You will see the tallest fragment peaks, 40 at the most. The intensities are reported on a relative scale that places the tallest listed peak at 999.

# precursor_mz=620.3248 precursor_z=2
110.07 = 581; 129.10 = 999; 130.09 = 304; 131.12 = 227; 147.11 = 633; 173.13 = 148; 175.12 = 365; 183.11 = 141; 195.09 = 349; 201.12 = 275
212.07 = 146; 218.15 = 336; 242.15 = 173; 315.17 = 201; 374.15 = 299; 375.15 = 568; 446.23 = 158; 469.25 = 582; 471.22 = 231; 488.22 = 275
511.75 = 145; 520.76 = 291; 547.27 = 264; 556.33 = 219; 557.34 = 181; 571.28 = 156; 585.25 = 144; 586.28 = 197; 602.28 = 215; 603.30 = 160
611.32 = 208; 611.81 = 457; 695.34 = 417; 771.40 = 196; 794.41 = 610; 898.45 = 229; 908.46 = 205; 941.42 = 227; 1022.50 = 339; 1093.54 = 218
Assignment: RSPQPEVNNAK
Certainty: 99%
Close rivals: none in contention
Modified residues: none
Chemical formula: C51H86N18O18
Precursor mass error: -1.4 ppm
Share of listed intensity explained: 54%
Backbone bonds with an ion: 6 of 10
Observed mass: 1238.635 Da
Assignments: {"129.10": "y1-H2O", "130.09": "y1-NH3", "147.11": "y1", "201.12": "y2-NH3", "218.15": "y2", "315.17": "y3-NH3", "446.23": "y4", "469.25": "b4", "511.75": "b9 2+", "547.27": "b10 2+", "611.32": "precursor-H2O 2+", "611.81": "precursor-NH3 2+", "695.34": "b6", "771.40": "y7", "794.41": "b7", "908.46": "b8", "1022.50": "b9", "1093.54": "b10"}

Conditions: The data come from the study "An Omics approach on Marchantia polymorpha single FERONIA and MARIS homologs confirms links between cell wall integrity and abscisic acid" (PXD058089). Sample: Marchantia polymorpha. The protein sample was treated with trypsin for digestion. The instrument in this experiment was Q Exactive Plus; ions were fragmented by HCD.